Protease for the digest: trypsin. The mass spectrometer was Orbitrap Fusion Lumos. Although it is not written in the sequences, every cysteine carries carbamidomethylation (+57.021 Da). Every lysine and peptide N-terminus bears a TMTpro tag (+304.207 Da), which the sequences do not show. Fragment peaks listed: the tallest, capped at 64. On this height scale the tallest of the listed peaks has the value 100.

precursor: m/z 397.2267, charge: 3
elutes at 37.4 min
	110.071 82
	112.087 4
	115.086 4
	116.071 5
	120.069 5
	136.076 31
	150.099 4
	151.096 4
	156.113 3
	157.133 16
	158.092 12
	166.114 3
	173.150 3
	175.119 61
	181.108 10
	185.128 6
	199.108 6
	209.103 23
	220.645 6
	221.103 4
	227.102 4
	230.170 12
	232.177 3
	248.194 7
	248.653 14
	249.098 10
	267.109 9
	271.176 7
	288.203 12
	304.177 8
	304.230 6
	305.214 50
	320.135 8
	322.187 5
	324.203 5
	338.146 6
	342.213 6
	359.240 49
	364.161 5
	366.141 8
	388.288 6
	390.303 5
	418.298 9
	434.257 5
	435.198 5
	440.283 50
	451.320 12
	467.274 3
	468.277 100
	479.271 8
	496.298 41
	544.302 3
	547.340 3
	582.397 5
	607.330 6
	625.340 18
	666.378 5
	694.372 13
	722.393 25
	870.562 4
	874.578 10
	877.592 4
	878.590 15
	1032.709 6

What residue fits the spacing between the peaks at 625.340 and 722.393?
They sit 97.053 apart, and that matches proline (P) (residue mass 97.053).

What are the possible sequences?
YPEHAIR [99%]

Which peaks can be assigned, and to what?
imm H 110.071; imm R-NH3 112.087; imm Y 136.076; int. AI-CO 157.133; y1-NH3+ 158.092; y1+ 175.119; int. HA-CO 181.108; int. AI 185.128; int. PE-CO 199.108; int. HA 209.103; int. PE 227.102; y4++ 248.653; int. EH-H2O 249.098; int. EH 267.109; y2-NH3+ 271.176; y2+ 288.203; tag ion 305.214; int. EHA-H2O 320.135; int. HAI 322.187; int. EHA 338.146; y3-NH3+ 342.213; y3+ 359.240; int. PEH 364.161; int. PEHA 435.198; a1+ 440.283; b1+ 468.277; y4-NH3+ 479.271; y4+ 496.298; y5-H2O+ 607.330; y5+ 625.340; a3+ 666.378; b3+ 694.372; y6+ 722.393

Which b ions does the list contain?
b1 and b3.

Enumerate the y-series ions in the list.
y1, y2, y3, y4, y5 and y6.

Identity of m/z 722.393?
m/z 722.393 is y6+: the last 6 residues (PEHAIR), charge 1+.

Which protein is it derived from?
DNA replication licensing factor MCM5 (Mcm5, P49718), residues 703 to 709.